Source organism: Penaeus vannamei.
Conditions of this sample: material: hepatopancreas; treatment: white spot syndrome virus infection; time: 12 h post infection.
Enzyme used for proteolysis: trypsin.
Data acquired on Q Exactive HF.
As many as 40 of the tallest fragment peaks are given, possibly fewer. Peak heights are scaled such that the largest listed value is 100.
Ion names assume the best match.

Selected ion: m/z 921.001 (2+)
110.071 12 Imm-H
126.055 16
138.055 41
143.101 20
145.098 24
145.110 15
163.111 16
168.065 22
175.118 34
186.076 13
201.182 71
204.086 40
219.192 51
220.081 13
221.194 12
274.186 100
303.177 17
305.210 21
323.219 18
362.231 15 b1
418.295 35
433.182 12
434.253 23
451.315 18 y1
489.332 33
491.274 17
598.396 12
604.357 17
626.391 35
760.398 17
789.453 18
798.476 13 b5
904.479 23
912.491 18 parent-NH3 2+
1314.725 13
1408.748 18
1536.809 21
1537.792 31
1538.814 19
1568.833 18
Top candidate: (itraq8)-GHSLVTTC(cam)TEK(itraq8)
Estimated confidence: probable
Other possibilities: n/a
Calculated monoisotopic mass: 1839.9974 Da
Backbone bonds with an ion: 3 of 10
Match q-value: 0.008
From protein: Adenylyl cyclase-associated protein (C7M84_004819, A0A3R7PMB6)
Protein positions: 529-539
Observed mass: 1839.987 Da
Order not shown by the fragments: H2-V5, T6-E10